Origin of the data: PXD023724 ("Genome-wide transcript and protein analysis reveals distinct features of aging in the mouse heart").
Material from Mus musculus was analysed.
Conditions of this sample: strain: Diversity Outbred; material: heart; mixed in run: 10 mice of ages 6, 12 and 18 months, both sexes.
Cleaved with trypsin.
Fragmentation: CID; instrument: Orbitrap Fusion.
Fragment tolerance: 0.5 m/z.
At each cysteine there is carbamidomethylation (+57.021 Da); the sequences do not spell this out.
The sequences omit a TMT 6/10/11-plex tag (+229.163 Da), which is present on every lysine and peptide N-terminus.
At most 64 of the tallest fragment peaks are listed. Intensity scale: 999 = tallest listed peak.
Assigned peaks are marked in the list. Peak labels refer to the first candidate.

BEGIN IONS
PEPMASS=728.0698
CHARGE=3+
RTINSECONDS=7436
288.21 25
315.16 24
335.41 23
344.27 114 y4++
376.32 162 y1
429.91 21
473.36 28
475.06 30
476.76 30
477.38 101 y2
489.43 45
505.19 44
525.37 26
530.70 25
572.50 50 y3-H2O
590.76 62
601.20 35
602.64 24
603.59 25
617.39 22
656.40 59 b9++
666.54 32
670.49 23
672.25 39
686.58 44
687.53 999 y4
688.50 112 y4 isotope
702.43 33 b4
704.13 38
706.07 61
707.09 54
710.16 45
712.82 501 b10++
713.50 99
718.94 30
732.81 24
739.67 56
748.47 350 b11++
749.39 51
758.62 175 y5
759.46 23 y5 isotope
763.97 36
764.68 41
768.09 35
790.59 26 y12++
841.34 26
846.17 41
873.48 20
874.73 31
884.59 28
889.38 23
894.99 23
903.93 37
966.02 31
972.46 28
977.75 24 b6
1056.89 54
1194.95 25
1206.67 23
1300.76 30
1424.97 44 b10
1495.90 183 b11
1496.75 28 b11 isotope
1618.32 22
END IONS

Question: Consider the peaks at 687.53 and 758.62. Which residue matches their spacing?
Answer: The gap amounts to 71.09; the matching residue is alanine (A) at residue mass 71.04.

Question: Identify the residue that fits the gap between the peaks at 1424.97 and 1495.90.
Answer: Between the peaks lies a gap of 70.93, matching alanine (A), for which the residue mass is 71.04.

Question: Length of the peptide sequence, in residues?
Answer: 15 residues.

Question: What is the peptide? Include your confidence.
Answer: PIYVDCYGNLAPLTK [confident, 99%]

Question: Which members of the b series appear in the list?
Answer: b4, b6, b9, b10 and b11.